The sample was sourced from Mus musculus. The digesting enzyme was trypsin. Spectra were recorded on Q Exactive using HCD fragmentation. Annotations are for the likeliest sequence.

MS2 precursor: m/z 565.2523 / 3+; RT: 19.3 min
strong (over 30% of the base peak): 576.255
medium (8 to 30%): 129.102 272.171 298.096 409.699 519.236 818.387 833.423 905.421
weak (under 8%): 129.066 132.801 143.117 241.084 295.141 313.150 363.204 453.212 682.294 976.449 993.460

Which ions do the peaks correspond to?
{"129.066": "b(2)", "272.171": "y(2)", "313.150": "b(4)-H2O", "409.699": "y(6) 2+", "453.212": "y(7) 2+", "519.236": "y(4)", "576.255": "y(5)", "682.294": "y(11) 2+", "818.387": "y(6)", "905.421": "y(7)", "976.449": "y(8)"}

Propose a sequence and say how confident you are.
AGTTEEEASK(gg)GSC(cam)PR
Confidence in the match: very strong, 99%